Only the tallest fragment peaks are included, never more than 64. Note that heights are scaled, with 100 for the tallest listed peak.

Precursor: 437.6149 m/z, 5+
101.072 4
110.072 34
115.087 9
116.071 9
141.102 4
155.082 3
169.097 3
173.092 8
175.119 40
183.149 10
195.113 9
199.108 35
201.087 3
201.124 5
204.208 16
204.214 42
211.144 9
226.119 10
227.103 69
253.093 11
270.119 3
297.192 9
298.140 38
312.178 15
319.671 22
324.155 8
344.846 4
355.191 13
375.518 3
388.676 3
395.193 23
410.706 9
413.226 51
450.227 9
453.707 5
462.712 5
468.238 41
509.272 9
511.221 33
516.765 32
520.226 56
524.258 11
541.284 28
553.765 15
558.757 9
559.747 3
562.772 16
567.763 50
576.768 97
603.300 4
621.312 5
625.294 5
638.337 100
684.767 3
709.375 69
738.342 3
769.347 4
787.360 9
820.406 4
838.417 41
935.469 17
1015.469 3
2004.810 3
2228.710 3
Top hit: EERKEDHDLPPEAPQTHR (99%)
Calculated mass: 2183.0356 Da
Share of listed intensity explained: 85%
From protein: Autism susceptibility gene 2 protein (AUTS2, Q8WXX7)
Organism: Homo sapiens
Observed mass: 2183.038 Da
Order not shown by the fragments: E1-D6
Fragment matches: 638.337 is y5, 576.768 is b9^2, 227.103 is int. PE, 709.375 is y6, 520.226 is b8^2, 413.226 is y3, 567.763 is b9-18^2, 838.417 is y7, 468.238 is y8^2, 175.119 is y1, 298.140 is int. PEA, 199.108 is int. PE-28, 110.072 is H immonium, 511.221 is b8-18^2, 516.765 is y9^2, 541.284 is y4, 395.193 is int. PPEA, 319.671 is y5^2, 935.469 is y8, 312.178 is y2, 355.191 is y6^2, 524.258 is y4-17, 253.093 is int. DH, 183.149 is int. LP-28, 226.119 is int. PQ, 195.113 is int. PP, 787.360 is b6, 410.706 is y7-18^2, 211.144 is int. LP, 173.092 is int. EA-28, 324.155 is int. PPE, 621.312 is y5-17, 462.712 is b7^2, 453.707 is b7-18^2, 625.294 is b10^2, 820.406 is y7-18, 141.102 is int. AP-28, 101.072 is Q immonium, 344.846 is y9^3, 769.347 is b6-18, 169.097 is int. AP, 201.087 is int. EA, 738.342 is b12^2

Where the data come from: Origin (species): Homo sapiens. Conditions of this sample: strain: U2OS; material: cells; method: Q Exactive HF. The peptides come from proteins digested with trypsin. The peptide ions were fragmented by HCD.